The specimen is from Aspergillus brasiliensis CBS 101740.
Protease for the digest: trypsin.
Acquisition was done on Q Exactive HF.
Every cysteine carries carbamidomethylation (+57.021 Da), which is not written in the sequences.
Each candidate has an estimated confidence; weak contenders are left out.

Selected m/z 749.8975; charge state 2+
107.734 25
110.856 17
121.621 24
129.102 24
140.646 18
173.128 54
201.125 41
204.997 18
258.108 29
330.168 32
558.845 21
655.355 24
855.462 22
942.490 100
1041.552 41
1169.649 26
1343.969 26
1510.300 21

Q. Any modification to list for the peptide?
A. No.

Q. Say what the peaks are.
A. y_8+ = 942.490, a_2+ = 173.128, b_2+ = 201.125, y_9+ = 1041.552, b_3+ = 330.168, int. EQ = 258.108, y_10+ = 1169.649, y_5+ = 655.355, y_7+ = 855.462

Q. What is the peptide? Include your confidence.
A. SLEQVSSLHETIR
Conf.: high

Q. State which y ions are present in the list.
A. y5, y7, y8, y9 and y10.

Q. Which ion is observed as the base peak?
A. m/z 942.490 is identified as y_8+, representing the last 8 residues (SSLHETIR), charge 1+.